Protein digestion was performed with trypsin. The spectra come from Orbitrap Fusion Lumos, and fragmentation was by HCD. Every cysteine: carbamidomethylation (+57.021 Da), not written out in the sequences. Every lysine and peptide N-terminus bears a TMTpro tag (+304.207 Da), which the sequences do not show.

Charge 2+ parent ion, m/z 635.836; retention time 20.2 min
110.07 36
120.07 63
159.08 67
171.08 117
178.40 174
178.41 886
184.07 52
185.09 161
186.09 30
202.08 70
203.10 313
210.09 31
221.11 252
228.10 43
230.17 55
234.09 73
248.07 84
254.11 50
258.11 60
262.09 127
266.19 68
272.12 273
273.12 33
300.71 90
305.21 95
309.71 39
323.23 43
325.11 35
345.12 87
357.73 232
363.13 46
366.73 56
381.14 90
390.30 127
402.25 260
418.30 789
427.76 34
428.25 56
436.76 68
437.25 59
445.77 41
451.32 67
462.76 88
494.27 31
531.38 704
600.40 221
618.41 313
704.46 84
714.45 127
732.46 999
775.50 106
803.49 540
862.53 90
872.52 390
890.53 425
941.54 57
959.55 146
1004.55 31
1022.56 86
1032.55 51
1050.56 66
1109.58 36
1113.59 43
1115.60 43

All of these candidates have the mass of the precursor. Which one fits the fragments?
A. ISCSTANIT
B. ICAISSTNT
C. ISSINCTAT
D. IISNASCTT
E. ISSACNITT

Option D, IISNASCTT.

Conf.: 99%
Peaks accounted for:
120.07  y1
221.11  y2
381.14  y3
418.30  b1
531.38  b2
618.41  b3
732.46  b4
803.49  b5
890.53  b6
1050.56  b7
203.10  y2-H2O
363.13  y3-H2O
600.40  b3-H2O
714.45  b4-H2O
872.52  b6-H2O
1032.55  b7-H2O
390.30  a1
704.46  a4
775.50  a5
862.53  a6
1022.56  a7
159.08  internal AS
184.07  internal SN-H2O
186.09  internal NA
202.08  internal SN
234.09  internal CT-CO
248.07  internal SC
262.09  internal CT
273.12  internal SNA
305.21  whole tag